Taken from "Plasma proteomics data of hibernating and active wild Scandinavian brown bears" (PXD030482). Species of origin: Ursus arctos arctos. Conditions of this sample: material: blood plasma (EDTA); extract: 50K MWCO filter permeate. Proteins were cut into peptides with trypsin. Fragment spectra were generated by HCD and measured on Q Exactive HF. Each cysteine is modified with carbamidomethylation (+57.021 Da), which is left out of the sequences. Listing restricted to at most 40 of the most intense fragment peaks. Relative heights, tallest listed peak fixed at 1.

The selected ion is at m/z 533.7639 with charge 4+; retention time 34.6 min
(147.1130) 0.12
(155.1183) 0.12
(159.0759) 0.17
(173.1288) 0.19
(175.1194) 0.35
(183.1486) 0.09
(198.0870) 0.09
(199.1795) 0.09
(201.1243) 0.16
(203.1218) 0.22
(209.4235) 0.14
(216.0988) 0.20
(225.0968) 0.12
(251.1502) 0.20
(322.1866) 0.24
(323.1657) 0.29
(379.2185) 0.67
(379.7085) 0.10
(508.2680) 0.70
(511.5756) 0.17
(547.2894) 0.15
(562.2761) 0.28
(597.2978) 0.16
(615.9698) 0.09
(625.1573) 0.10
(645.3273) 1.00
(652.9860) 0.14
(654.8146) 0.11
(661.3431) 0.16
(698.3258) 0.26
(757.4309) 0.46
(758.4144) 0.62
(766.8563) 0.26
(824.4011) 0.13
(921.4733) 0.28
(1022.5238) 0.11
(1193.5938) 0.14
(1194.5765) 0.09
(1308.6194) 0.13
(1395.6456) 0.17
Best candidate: ASQSLLHSN[+0.9840]GNTYLHWFR
Match confidence: 98%
Elemental formula: C96H138N28O28
Calculated mass: 2131.0235 Da
Error: +1.4 ppm
Protein match: Ig-like domain-containing protein (A0A452TS39)
Residues: 45-62
Residues whose order the peaks leave open: A1-S2, S4-L6, G10-N11
Peak annotations:
y1 175.1194
y2 322.1866
y3 508.2680
y4 645.3273
y4++ 323.1657
y5 758.4144
y5++ 379.7085
y6 921.4733
y7 1022.5238
y9 1193.5938
y9++ 597.2978
y10 1308.6194
y10++ 654.8146
y11 1395.6456
y11++ 698.3258
y12++ 766.8563
y12+++ 511.5756
y15+++ 615.9698
b2 159.0759
int. SL-CO 173.1288
int. SQ-H2O 198.0870
int. SL 201.1243
int. SQ 216.0988
int. HS 225.0968
int. LH 251.1502